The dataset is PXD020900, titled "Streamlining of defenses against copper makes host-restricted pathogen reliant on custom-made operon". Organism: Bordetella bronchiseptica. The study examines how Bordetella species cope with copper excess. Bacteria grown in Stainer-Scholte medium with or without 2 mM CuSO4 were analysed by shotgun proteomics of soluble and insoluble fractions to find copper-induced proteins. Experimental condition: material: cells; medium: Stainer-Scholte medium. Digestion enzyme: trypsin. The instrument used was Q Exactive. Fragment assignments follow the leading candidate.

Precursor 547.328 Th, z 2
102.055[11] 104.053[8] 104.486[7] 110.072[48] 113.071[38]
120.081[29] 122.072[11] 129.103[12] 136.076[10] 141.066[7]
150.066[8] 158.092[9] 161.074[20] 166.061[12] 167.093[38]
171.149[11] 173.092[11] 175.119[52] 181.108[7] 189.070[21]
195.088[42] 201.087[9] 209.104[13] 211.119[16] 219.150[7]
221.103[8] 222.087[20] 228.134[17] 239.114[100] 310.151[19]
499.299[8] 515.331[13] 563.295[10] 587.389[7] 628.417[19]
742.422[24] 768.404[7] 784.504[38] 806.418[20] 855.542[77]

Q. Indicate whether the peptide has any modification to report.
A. No modifications to list.

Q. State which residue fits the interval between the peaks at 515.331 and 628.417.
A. For a gap of 113.086, the match is leucine or isoleucine (L/I), with residue mass 113.084.

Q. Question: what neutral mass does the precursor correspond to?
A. The calculation (m/z − 1.00728) × 2 returns 1092.641 Da.

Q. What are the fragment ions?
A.
* 175.119 = y1
* 515.331 = y5
* 628.417 = y6
* 784.504 = y8
* 855.542 = y9
* 239.114 = b2
* 310.151 = b3
* 158.092 = y1-NH3
* 221.103 = b2-H2O
* 211.119 = a2
* 181.108 = int HA-CO
* 209.104 = int HA
* 228.134 = int AGV
* 110.072 = imm H

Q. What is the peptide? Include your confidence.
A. THAGVLGAVLR (confidence 0.99)

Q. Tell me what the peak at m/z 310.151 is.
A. Ion b3 is the peak at m/z 310.151: the first 3 residues (THA), charge 1+.